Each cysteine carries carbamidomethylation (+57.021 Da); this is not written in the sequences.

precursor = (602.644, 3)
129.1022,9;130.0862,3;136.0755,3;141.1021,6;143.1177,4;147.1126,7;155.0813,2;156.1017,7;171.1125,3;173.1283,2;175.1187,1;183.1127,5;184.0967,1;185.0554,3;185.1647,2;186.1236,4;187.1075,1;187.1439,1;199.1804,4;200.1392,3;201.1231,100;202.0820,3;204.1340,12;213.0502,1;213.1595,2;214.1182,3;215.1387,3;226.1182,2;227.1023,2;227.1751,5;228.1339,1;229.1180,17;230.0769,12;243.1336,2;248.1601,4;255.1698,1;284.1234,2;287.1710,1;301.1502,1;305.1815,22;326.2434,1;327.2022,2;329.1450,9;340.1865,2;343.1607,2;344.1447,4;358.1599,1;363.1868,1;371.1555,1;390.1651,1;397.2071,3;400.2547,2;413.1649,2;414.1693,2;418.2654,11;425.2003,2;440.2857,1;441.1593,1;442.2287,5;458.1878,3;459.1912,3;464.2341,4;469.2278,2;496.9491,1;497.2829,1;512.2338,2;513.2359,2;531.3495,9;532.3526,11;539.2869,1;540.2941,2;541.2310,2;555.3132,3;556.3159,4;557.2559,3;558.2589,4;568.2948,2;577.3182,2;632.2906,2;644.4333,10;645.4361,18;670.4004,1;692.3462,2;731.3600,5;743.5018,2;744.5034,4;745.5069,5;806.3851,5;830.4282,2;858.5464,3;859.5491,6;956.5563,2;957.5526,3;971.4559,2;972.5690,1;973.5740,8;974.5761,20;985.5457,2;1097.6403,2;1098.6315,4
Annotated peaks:
* 147.1126 = y1
* 248.1601 = y2
* 363.1868 = y3
* 464.2341 = y4
* 577.3182 = y5
* 692.3462 = y6
* 806.3851 = y7
* 390.1651 = b3
* 632.2906 = b5
* 731.3600 = b6
* 830.4282 = b7
* 129.1022 = y1-H2O
* 130.0862 = y1-NH3
* 136.0755 = Imm-Y
Ranking: {"YPEIEVVAVNDITDTK": "good"}
Modified residues: none; Chemical formula: C80H128N18O29; Calculated monoisotopic mass: 1804.9095 Da; Share of listed intensity explained: 10%; Species: Coprothermobacter proteolyticus

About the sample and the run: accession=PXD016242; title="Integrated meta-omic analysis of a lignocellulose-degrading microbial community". The sample: organism: SEM1b microbial consortium (Ruminiclostridium thermocellum, Coprothermobacter proteolyticus, Methanothermobacter thermautotrophicus and others); material: cells from culture; medium: spruce cellulose medium; time: 18 h. The sample was digested using trypsin. Instrument and fragmentation method: Q Exactive, HCD.